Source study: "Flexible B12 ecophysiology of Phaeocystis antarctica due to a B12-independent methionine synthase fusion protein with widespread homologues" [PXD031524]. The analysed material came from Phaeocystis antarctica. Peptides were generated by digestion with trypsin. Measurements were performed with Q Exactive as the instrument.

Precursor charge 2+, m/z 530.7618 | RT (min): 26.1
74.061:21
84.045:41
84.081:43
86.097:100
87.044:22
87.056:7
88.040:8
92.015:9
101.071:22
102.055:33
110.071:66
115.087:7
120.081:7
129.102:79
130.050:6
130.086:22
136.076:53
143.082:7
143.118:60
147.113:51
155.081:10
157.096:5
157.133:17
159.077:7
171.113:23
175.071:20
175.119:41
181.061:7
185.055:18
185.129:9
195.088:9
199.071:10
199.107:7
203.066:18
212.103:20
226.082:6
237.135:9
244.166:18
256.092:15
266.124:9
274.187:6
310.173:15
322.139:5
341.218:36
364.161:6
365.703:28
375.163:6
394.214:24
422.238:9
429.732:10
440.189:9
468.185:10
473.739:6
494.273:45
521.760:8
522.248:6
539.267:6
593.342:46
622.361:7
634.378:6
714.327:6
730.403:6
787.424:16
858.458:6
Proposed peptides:
* DSAGHVFATR (prob. 99%)
PTMs: none | Molecular formula: C45H69N15O15 | Mass error: -0.7 ppm | Share of listed intensity explained: 35% | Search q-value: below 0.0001 | Taxon: Phaeocystis antarctica | Measured neutral mass: 1059.509 Da
Assigned peaks:
74.061 imm(T)
88.040 a(1)
110.071 imm(H)
120.081 imm(F)
175.071 a(2)
175.119 y(1)
185.055 b(2)-H2O
203.066 b(2)
256.092 b(3)-H2O
266.124 internal AGH
365.703 y(6)^2
394.214 y(7)^2
429.732 y(8)^2
440.189 a(5)
468.185 b(5)
494.273 y(4)
521.760 prec-H2O^2
522.248 prec-NH3^2
593.342 y(5)
714.327 b(7)
730.403 y(6)
787.424 y(7)
858.458 y(8)